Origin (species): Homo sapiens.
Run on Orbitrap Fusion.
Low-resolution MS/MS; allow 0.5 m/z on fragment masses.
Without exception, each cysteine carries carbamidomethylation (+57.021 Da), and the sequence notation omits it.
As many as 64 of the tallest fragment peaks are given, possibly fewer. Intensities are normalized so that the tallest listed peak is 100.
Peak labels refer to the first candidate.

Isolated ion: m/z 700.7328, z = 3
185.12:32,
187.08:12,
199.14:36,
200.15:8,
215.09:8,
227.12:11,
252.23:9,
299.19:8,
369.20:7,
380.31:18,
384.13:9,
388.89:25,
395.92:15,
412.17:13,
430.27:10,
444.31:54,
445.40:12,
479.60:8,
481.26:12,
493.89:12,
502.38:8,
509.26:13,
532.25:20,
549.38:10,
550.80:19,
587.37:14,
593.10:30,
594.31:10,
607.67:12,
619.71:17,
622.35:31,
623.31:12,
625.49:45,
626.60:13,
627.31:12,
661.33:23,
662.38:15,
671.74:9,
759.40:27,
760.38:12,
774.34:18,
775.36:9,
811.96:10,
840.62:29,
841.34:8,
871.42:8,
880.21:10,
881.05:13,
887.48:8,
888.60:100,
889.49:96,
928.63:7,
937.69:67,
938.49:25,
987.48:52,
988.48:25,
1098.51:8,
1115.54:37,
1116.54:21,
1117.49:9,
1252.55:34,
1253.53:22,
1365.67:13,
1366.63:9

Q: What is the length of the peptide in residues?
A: The peptide has 19 residues.

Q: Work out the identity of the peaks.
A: 185.12 is y(1) +R[+10.0083], 369.20 is y(3) +LA, 532.25 is y(4) +Y, 661.33 is y(5) +E, 774.34 is y(6) +L, 987.48 is y(8) +VN, 1115.54 is y(9) +Q, 1252.55 is y(10) +H, 627.31 is y(10)++, 1365.67 is y(11) +I, 811.96 is y(14)++ +SGI, 840.62 is y(15)++ +G, 593.10 is y(16)+++ +P, 937.69 is y(17)++ +P, 625.49 is y(17)+++, 227.12 is b(2) +II, 622.35 is b(7), 871.42 is y(7)-NH3, 1098.51 is y(9)-NH3, 759.40 is y(13)-H2O++, 928.63 is y(17)-H2O++, 199.14 is a(2), 888.60 is y(7) or y(16)++, 623.31 is b(7) 13C, 775.36 is y(6) 13C, 988.48 is y(8) 13C, 1116.54 is y(9) 13C, 1253.53 is y(10) 13C, 1366.63 is y(11) 13C

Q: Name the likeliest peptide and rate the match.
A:
- IIPPGSGIIHQVNLEYLAR[+10.0083] (99%)